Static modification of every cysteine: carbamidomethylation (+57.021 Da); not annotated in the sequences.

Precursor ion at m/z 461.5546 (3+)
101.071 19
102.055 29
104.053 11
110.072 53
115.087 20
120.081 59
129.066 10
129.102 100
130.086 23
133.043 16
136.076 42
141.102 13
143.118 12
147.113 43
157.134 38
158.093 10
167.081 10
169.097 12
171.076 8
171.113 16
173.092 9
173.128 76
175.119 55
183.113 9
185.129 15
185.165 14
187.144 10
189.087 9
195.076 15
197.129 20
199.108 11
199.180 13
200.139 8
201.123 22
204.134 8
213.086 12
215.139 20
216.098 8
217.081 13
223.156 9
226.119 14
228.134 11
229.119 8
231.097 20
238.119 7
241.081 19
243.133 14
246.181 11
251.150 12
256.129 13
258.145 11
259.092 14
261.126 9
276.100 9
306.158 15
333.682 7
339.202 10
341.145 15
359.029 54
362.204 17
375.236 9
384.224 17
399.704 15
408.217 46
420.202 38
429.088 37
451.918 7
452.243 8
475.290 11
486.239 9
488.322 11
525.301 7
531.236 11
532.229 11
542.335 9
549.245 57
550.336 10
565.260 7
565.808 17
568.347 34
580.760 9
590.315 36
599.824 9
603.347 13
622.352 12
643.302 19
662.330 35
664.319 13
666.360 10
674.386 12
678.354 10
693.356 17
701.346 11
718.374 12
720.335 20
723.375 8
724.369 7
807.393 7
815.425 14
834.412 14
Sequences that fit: {"PANEHCADLISR": 0.99}
PTMs: only the fixed ones; Theoretical neutral mass: 1381.6408 Da; Bonds covered: 9 of 11; Protein: Uncharacterized protein (GL50803_008348, A8BNP4); Precursor neutral mass: 1381.642 Da
Explained peaks: [(175.12, "y1 +R"), (375.24, "y3 +IS"), (488.32, "y4 +L"), (603.35, "y5 +D"), (674.39, "y6 +A"), (834.41, "y7 +C"), (486.24, "y8^2+ +H"), (643.30, "y11^2+ +ANE"), (169.10, "b2 +PA"), (549.25, "b5 +NEH"), (158.09, "y1-NH3"), (531.24, "b5-H2O"), (141.10, "a2"), (102.06, "immonium E"), (110.07, "immonium H"), (133.04, "immonium C(cam)")]

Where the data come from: Organism: Giardia lamblia ATCC 50803. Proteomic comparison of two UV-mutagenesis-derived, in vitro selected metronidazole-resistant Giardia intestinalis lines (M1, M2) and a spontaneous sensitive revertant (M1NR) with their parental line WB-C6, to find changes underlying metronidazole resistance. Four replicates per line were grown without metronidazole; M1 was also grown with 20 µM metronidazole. Recorded for this sample: material: trophozoite cells; medium: TYI-S-33; strain: WB-C6; genotype: parental, metronidazole sensitive. The digestion used trypsin. Instrument: Q Exactive Plus, HCD.